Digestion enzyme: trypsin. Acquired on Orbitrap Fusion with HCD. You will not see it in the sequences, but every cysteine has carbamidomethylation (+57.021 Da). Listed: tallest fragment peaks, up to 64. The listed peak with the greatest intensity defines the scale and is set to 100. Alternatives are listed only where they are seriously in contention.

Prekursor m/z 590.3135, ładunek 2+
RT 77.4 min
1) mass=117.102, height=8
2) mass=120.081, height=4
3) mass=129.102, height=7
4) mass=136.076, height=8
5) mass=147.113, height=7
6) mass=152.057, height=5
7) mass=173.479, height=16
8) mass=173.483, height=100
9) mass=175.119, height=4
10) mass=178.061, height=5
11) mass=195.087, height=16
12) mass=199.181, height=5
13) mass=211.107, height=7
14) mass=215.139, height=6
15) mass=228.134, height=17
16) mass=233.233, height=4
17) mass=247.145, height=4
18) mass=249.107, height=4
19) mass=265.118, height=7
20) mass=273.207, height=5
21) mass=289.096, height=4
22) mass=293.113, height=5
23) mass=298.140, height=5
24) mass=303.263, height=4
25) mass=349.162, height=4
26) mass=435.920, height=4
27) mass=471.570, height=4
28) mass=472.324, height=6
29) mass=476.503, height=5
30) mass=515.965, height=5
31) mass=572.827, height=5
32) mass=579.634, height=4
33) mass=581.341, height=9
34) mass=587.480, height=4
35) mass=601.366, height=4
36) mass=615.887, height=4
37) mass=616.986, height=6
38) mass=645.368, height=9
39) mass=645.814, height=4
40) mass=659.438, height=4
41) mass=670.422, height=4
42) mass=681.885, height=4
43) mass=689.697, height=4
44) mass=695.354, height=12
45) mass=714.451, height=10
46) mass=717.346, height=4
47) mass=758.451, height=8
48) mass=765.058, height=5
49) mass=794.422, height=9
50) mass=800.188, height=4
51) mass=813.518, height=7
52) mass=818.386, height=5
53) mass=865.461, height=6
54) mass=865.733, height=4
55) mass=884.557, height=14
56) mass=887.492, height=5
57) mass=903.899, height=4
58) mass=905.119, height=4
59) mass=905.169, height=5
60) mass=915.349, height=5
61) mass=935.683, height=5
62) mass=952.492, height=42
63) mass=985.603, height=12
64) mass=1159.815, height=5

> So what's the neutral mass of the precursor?
A neutral mass of 1178.612 Da follows from (m/z − 1.00728) × 2.

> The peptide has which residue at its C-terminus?
Lysine (K)

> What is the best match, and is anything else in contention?
VQSAVCQLFK, 99%

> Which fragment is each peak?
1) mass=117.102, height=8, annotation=?
2) mass=120.081, height=4, annotation=Imm-F
3) mass=129.102, height=7, annotation=y1-H2O
4) mass=136.076, height=8, annotation=?
5) mass=147.113, height=7, annotation=y1
6) mass=152.057, height=5, annotation=?
7) mass=173.479, height=16, annotation=?
8) mass=173.483, height=100, annotation=?
9) mass=175.119, height=4, annotation=?
10) mass=178.061, height=5, annotation=?
11) mass=195.087, height=16, annotation=?
12) mass=199.181, height=5, annotation=?
13) mass=211.107, height=7, annotation=b2-NH3
14) mass=215.139, height=6, annotation=?
15) mass=228.134, height=17, annotation=b2
16) mass=233.233, height=4, annotation=?
17) mass=247.145, height=4, annotation=?
18) mass=249.107, height=4, annotation=?
19) mass=265.118, height=7, annotation=?
20) mass=273.207, height=5, annotation=?
21) mass=289.096, height=4, annotation=?
22) mass=293.113, height=5, annotation=?
23) mass=298.140, height=5, annotation=b3-NH3
24) mass=303.263, height=4, annotation=?
25) mass=349.162, height=4, annotation=?
26) mass=435.920, height=4, annotation=?
27) mass=471.570, height=4, annotation=?
28) mass=472.324, height=6, annotation=?
29) mass=476.503, height=5, annotation=?
30) mass=515.965, height=5, annotation=?
31) mass=572.827, height=5, annotation=?
32) mass=579.634, height=4, annotation=?
33) mass=581.341, height=9, annotation=?
34) mass=587.480, height=4, annotation=?
35) mass=601.366, height=4, annotation=?
36) mass=615.887, height=4, annotation=?
37) mass=616.986, height=6, annotation=?
38) mass=645.368, height=9, annotation=?
39) mass=645.814, height=4, annotation=?
40) mass=659.438, height=4, annotation=?
41) mass=670.422, height=4, annotation=?
42) mass=681.885, height=4, annotation=?
43) mass=689.697, height=4, annotation=?
44) mass=695.354, height=12, annotation=y5
45) mass=714.451, height=10, annotation=?
46) mass=717.346, height=4, annotation=?
47) mass=758.451, height=8, annotation=?
48) mass=765.058, height=5, annotation=?
49) mass=794.422, height=9, annotation=y6
50) mass=800.188, height=4, annotation=?
51) mass=813.518, height=7, annotation=?
52) mass=818.386, height=5, annotation=?
53) mass=865.461, height=6, annotation=y7
54) mass=865.733, height=4, annotation=?
55) mass=884.557, height=14, annotation=?
56) mass=887.492, height=5, annotation=?
57) mass=903.899, height=4, annotation=?
58) mass=905.119, height=4, annotation=?
59) mass=905.169, height=5, annotation=?
60) mass=915.349, height=5, annotation=?
61) mass=935.683, height=5, annotation=?
62) mass=952.492, height=42, annotation=y8
63) mass=985.603, height=12, annotation=?
64) mass=1159.815, height=5, annotation=?

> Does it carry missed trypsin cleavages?
No site was missed.

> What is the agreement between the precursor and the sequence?
Against the calculated m/z of 590.3132, the error is +0.6 ppm.

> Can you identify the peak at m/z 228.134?
The peak at m/z 228.134 is assigned to b2, which represents the first 2 residues (VQ), charge 1+.

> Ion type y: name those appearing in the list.
y1, y5, y6, y7 and y8.